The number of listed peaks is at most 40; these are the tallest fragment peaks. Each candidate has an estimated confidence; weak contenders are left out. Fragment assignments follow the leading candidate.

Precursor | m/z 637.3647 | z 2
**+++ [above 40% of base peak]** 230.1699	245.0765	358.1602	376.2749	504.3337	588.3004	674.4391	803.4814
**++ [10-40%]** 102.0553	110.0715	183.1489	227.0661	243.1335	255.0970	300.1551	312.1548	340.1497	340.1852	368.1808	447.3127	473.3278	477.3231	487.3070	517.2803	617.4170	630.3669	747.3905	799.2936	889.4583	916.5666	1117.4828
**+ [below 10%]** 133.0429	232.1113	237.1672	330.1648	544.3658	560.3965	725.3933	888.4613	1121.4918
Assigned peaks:
  376.2749 y1
  504.3337 y2
  617.4170 y3
  674.4391 y4
  803.4814 y5
  916.5666 y6
  245.0765 b2
  358.1602 b3
  487.3070 y2-17
  227.0661 b2-18
  340.1497 b3-18
  102.0553 a1
  330.1648 a3
  243.1335 internal LE
  300.1551 internal LEG
  230.1699 whole tag
Likeliest peptide: EDILEGLQK[+229.1629] (confidence 0.99)
Modifications: a TMT 6/10/11-plex tag on K9; Calculated mass: 1272.7128 Da; Mass error: +1.6 ppm; Matched intensity: 56%; Backbone bonds with an ion: 7 of 8; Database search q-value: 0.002; Organism: Oceanidesulfovibrio marinus; Residues whose order the peaks leave open: E1-D2

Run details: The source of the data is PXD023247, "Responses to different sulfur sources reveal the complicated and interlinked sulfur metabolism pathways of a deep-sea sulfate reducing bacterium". The specimen is from Oceanidesulfovibrio marinus. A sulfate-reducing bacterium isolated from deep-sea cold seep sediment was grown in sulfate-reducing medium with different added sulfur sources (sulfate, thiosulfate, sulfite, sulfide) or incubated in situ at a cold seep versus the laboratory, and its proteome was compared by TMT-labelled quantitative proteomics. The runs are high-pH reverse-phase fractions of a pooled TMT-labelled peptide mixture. Experimental condition: run type: fraction series; strain: CS1; material: cells. The digest was prepared with trypsin. Spectra were acquired by HCD fragmentation; the instrument was Q Exactive Plus.